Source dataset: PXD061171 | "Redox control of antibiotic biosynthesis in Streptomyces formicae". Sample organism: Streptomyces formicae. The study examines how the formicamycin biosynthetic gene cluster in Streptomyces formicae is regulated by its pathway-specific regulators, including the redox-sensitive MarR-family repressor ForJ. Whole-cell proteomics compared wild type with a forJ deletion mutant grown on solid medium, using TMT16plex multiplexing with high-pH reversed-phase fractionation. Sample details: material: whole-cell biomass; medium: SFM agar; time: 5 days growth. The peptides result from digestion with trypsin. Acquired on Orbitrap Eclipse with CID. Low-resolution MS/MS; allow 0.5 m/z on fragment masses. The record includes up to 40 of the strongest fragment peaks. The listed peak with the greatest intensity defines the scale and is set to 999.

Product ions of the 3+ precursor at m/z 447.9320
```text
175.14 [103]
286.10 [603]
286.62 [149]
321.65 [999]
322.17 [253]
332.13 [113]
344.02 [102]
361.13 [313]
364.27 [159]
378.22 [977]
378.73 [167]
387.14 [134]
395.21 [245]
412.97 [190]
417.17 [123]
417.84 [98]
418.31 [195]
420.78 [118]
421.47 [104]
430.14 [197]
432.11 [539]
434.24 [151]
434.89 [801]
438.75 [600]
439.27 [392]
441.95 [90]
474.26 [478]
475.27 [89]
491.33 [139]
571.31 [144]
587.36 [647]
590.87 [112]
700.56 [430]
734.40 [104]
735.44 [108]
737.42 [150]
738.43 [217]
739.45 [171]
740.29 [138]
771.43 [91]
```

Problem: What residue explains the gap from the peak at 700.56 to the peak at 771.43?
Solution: Gap of 70.87 observed, consistent with residue mass 71.04 for alanine (A).

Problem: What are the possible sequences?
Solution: (+304.21)-EHALLIGER
Estimated probability: 0.99

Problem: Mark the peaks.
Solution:
y1 +R 175.14
y3 +GE 361.13
y4 +I 474.26
y5 +L 587.36
y6 +L 700.56
y7 +A 771.43
b1 +(+304.21)-E 434.24
b2 +H 571.31
b3^2+ +A 321.65
b4^2+ +L 378.22
b5^2+ +L 434.89
b6^2+ +I 491.33
b4-H2O 737.42
b2^2+ or y2-H2O 286.10
precursor-H2O^3+ 441.95
y4 isotope 475.27

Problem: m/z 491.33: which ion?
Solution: The ion observed at m/z 491.33 is b6^2+. It represents the first 6 residues (EHALLI), charge 2+.

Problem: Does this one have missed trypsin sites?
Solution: The peptide contains none.

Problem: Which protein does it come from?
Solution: Cell shape-determining protein MreB (mreB, A0A291Q8D3), residues 192 to 200.

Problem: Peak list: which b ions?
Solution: b1, b2, b3, b4, b5 and b6.